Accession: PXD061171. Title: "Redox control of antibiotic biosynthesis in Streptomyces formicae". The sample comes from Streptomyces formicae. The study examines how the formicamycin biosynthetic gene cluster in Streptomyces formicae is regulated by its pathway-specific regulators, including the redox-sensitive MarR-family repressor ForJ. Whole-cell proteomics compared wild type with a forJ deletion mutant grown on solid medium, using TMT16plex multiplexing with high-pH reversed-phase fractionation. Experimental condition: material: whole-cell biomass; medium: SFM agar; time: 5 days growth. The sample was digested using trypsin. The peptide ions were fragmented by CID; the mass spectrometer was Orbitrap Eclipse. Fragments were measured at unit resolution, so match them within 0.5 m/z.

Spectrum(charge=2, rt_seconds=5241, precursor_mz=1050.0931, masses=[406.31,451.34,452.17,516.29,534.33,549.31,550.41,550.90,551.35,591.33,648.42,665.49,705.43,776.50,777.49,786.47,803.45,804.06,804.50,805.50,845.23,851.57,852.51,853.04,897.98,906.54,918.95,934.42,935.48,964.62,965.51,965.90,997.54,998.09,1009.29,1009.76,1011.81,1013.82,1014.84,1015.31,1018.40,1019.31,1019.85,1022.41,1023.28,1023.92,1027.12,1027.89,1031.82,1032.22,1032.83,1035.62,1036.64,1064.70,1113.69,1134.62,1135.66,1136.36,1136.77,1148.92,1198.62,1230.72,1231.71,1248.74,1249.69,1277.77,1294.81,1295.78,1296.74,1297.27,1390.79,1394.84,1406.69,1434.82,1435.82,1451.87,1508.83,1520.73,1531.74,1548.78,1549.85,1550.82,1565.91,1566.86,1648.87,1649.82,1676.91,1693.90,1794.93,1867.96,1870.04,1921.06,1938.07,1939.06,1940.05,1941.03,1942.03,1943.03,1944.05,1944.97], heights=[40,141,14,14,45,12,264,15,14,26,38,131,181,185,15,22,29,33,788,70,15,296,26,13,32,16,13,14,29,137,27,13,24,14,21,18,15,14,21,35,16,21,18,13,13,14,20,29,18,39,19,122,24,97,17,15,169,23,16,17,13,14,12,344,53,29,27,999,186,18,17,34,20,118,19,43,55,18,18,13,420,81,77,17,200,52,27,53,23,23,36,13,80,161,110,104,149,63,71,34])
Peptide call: [TMTpro]-TQGGGVPYAIWDVK[TMTpro]
Confidence: 99%
Chemical formula: C85[13C]14H153N19[15N]4O26
Calculated monoisotopic mass: 2098.1708 Da
Intensity explained: 75%
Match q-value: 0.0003
Protein match: Uncharacterized protein (KY5_3090, A0A291Q967)
Protein's organism: Streptomyces formicae
Observed mass: 2098.172 Da
Fragment annotation: 1295.78 = y8, 804.50 = b6, 1549.85 = b12, 1248.74 = b10, 851.57 = y4, 550.41 = y2, 1648.87 = b13, 1296.74 = y8 M+1, 776.50 = a6, 705.43 = b5, 1135.66 = b9, 451.34 = y1, 964.62 = y5, 665.49 = y3, 1035.62 = y6, 1434.82 = b11, 1064.70 = b8, 1550.82 = b12 M+1, 1565.91 = y12, 805.50 = b6 M+1, 1508.83 = y11, 1249.69 = b10 M+1, 1693.90 = y13, 1649.82 = b13 M+1, 534.33 = b2, 1451.87 = y10, 406.31 = b1, 1394.84 = y9, 1277.77 = y8-H2O, 1676.91 = y13-NH3, 965.51 = y5 M+1, 852.51 = y4 M+1, 591.33 = b3, 786.47 = b6-H2O, 1435.82 = b11 M+1, 1566.86 = y12 M+1, 452.17 = y1 M+1